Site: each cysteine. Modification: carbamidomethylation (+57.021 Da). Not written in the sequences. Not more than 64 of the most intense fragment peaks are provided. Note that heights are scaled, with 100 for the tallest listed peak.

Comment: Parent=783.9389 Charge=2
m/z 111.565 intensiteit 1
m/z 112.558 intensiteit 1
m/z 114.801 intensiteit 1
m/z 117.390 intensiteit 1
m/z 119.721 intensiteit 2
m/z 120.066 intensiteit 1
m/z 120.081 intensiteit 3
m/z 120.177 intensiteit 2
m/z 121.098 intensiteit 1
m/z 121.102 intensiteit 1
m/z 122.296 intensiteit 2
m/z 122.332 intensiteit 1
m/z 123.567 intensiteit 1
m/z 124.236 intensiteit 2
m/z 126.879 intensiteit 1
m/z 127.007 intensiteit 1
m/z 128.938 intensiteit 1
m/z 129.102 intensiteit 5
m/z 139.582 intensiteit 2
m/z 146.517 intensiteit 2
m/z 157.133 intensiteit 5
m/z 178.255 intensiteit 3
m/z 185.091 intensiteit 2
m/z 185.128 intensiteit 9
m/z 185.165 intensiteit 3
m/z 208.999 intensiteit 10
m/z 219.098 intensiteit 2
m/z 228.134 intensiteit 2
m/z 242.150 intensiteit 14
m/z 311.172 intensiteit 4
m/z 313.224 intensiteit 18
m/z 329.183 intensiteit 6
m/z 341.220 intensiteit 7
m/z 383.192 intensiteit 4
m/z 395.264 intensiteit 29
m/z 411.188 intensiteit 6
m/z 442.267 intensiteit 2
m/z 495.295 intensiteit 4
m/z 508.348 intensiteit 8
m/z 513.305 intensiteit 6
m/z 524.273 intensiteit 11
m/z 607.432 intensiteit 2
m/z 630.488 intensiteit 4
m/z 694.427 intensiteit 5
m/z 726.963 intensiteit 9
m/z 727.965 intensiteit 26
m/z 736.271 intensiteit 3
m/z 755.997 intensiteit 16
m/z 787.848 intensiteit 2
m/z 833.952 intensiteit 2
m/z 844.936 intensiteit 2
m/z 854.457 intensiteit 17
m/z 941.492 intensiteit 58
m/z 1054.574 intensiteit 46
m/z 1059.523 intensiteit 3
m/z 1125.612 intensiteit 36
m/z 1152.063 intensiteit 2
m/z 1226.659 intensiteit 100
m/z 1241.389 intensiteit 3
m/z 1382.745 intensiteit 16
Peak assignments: 395.264 y3, 508.348 y4, 694.427 y5, 854.457 y6, 941.492 y7, 1054.574 y8, 1125.612 y9, 1226.659 y10, 185.128 b2, 242.150 b3, 341.220 b4, 442.267 b5, 513.305 b6, 1059.523 b10, 1382.745 b13, 495.295 b6-H2O, 157.133 a2, 313.224 a4, 228.134 internal-AGV, 329.183 internal-AGVT
First choice: LAGVTALSCWLPLR(+10)
Estimated probability: 0.99
Modifications: a heavy SILAC label on R14
Formula: C65[13C]6H117N15[15N]4O18S
Precursor mass error: +0.3 ppm
Protein match: Acyl-protein thioesterase 1 (LYPLA1, O75608)
Protein positions: 136-149
Organism: Homo sapiens
Observed mass: 1565.863 Da
Residues the ladder does not order: L1-A2, P12-L13

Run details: Sample source (organism): Homo sapiens. The sample: strain: Jurkat T cells with heavy-labelled Raji B cells; material: PD-1-OST affinity-purified complexes from cell lysate; extract: Strep-Tactin affinity purification. Proteins were digested with trypsin. MS instrument: Orbitrap Fusion Lumos. Where isotope peaks gave a fragment's charge, it was converted to its singly charged m/z.